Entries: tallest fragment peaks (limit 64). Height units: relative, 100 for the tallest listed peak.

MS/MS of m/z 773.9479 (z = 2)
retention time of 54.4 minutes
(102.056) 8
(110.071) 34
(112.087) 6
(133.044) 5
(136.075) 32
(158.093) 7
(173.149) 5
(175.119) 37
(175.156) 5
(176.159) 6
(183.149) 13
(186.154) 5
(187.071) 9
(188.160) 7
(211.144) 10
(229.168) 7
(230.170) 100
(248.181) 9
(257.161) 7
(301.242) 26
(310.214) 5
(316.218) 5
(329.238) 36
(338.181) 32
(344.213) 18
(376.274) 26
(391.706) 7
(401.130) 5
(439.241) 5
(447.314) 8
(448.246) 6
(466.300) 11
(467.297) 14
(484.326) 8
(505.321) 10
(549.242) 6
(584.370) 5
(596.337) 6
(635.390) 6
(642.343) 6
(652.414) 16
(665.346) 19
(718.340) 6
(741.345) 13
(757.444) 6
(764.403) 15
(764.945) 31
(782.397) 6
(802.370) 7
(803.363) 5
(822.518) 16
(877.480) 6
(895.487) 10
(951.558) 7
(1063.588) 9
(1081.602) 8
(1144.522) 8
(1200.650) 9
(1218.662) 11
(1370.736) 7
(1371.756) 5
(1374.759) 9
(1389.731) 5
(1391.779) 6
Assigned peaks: no ion series assigned
Interpretation: unknown

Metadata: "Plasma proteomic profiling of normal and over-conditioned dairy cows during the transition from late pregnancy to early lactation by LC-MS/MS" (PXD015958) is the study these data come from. Derived from Bos taurus. Conditions of this sample: strain: Holstein; material: blood plasma. Protease: trypsin. Run on Q Exactive Plus.